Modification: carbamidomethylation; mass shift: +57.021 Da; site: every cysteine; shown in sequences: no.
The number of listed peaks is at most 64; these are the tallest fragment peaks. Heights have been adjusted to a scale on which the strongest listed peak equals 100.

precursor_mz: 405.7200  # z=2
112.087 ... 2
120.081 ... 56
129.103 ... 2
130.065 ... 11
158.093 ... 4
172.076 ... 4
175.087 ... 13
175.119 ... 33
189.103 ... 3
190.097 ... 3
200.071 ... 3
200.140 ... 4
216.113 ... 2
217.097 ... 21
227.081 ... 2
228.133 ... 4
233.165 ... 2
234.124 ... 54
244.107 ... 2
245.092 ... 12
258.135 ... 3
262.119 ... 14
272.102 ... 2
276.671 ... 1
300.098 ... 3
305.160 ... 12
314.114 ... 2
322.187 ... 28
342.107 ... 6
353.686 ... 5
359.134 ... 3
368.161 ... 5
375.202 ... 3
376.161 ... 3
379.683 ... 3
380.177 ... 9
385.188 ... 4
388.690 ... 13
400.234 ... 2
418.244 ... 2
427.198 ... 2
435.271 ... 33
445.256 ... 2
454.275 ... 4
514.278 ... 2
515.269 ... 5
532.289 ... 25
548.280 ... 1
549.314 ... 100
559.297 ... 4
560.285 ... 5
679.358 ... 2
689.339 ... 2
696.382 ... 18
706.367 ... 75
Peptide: NFNLFR [good]
Modified residues: none; Formula: C38H55N11O9; Matched intensity: 65%; Bond coverage: 5 of 5; Protein's organism: Homo sapiens; Observed mass: 809.425 Da; Order not fixed by the main ion series: none
Peaks accounted for: 112.09 (imm. R-NH3) | 120.08 (imm. F) | 158.09 (y1-NH3) | 175.12 (y1) | 200.14 (internal NL-CO) | 228.13 (internal NL) | 234.12 (a2) | 244.11 (b2-H2O) | 245.09 (b2-NH3) | 262.12 (b2) | 305.16 (y2-NH3) | 322.19 (y2) | 359.13 (b3-NH3) | 375.20 (internal FNL) | 376.16 (b3) | 418.24 (y3-NH3) | 435.27 (y3) | 532.29 (y4-NH3) | 549.31 (y4) | 679.36 (y5-NH3) | 696.38 (y5)

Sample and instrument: Taxonomy: Homo sapiens. Enzyme used for proteolysis: trypsin. The technique used to fragment the peptides was HCD.